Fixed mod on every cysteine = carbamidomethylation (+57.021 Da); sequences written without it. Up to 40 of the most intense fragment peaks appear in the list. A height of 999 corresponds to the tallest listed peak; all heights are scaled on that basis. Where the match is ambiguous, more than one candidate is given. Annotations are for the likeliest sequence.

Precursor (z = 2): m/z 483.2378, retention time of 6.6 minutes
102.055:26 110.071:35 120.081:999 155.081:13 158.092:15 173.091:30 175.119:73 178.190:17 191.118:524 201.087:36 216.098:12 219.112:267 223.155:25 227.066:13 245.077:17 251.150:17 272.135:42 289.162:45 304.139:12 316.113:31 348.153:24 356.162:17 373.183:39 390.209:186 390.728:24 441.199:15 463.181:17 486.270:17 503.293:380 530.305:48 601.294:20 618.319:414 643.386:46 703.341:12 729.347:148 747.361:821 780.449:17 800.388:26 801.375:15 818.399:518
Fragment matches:
102.055 Imm-E
120.081 Imm-F
158.092 y1-17
173.091 internal AE-28
175.119 y1
191.118 a2
201.087 internal AE
216.098 internal TN
219.112 b2
227.066 internal ED-18
245.077 internal ED
272.135 y2-17
289.162 y2
316.113 internal AED
348.153 b3
373.183 y3-17
390.209 y3
463.181 b4
486.270 y4-17
503.293 y4
601.294 y5-17
618.319 y5
729.347 y6-18
747.361 y6
800.388 y7-18
801.375 y7-17
818.399 y7
Likeliest peptide: FAEDLTNR [0.99]
Explained intensity: 94% | Cleavages seen: 7 of 7

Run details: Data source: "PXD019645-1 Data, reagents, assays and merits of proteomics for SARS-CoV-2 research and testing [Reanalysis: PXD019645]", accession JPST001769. Cell line proteomes, likely fractionated for deep coverage and in part stable isotope labelled; LC-MS/MS on Orbitrap Fusion Lumos; reprocessed with MaxQuant. Digestion was done with trypsin. Instrument: Orbitrap Fusion Lumos.